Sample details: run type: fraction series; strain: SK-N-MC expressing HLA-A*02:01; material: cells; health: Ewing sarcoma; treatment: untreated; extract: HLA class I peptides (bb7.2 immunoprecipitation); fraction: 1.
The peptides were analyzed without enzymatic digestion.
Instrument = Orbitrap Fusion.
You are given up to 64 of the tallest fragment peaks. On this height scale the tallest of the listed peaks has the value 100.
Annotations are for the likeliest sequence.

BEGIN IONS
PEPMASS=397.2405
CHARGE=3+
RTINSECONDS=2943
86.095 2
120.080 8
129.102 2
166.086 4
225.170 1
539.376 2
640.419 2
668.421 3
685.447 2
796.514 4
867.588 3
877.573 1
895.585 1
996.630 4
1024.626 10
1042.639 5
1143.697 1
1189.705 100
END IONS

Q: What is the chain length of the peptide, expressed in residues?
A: The peptide has 9 residues.

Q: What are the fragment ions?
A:
mz,ion
166.086,y1
539.376,b4
668.421,b5
796.514,b6
895.585,b7
1024.626,b8
877.573,b7-H2O
867.588,a7
996.630,a8
1189.705,prec
86.095,immonium L/I
120.080,immonium F

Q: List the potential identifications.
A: {"RLLREKVEF": 0.99}

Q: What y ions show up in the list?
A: y1.

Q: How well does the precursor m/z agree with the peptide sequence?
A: m/z calculated: 397.2399. Resulting error: +1.5 ppm.